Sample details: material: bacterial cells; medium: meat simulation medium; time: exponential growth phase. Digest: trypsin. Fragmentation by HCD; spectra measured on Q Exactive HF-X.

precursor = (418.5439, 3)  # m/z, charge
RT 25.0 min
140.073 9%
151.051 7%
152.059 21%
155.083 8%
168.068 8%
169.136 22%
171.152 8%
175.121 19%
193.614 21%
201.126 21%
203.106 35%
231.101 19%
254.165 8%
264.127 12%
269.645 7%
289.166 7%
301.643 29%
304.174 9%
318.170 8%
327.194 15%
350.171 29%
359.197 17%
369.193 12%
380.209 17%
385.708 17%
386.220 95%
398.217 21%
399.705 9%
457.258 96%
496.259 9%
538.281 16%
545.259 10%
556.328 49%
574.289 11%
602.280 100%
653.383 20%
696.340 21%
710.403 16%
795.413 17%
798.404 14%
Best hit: TEEVVAEHPDK (very likely, 90%)
Error: +13.0 ppm | Explained intensity: 14% | Order taken from the database: T1-E2, E3-V4, A6-E7, P9-K11
Peaks accounted for: 203.106 = a2, 696.340 = y6, 231.101 = b2, 359.197 = y3, 795.413 = y7, 545.259 = b10-H2O++, 496.259 = y4
Further peaks fit a co-eluting peptide: RPGSM[Oxidation]GPVAPNR/3 at m/z 418.89, with 175.121 = y1, 254.165 = b2, 289.166 = y2, 386.220 = y3, 457.258 = y4, 556.328 = y5, 602.280 = b6, 653.383 = y6, 710.403 = y7, 798.404 = b8